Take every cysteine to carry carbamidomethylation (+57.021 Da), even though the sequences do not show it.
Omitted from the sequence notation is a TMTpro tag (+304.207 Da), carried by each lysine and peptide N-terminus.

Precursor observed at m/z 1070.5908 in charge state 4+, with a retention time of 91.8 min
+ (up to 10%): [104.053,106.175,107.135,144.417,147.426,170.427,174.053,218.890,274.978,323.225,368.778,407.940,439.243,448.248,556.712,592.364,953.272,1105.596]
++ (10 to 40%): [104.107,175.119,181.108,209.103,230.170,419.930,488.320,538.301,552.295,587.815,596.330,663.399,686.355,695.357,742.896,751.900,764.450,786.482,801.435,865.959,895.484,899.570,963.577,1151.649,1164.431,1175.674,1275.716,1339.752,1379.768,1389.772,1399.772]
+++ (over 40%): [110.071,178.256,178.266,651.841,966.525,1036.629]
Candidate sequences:
  SSLATMAHAQSLVEAQPNVDKLVEDHLAVQSLIR: firm, 99%
Share of listed intensity explained: 62%
Bond coverage: 20 of 33
Taxon: Mus musculus
Neutral mass: 4278.334 Da
Residues whose order the peaks leave open: S1-L3, A15-Q16, P17-L22, V23-E24, A28-Q30, S31-I33
Fragment annotation:
* 104.05 = imm M
* 110.07 = imm H
* 175.12 = y1
* 181.11 = int. AH-CO
* 209.10 = int. AH
* 488.32 = y4
* 552.30 = b8^2
* 587.82 = b9^2
* 592.36 = b3
* 651.84 = b10^2
* 663.40 = b4
* 686.36 = b11-H2O^2
* 695.36 = b11^2
* 742.90 = b12-H2O^2
* 751.90 = b12^2
* 764.45 = b5
* 786.48 = y7
* 801.44 = b13^2
* 865.96 = b14^2
* 895.48 = b6
* 899.57 = y8
* 966.53 = b7
* 1036.63 = y9
* 1151.65 = y10
* 1175.67 = y18^2
* 1339.75 = y21^2
* 1379.77 = y12

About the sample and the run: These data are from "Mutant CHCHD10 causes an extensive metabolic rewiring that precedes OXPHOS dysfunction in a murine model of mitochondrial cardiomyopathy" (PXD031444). The material is from Mus musculus. The sample: material: heart. Cleavage enzyme: trypsin. Acquired on Orbitrap Fusion Lumos with HCD.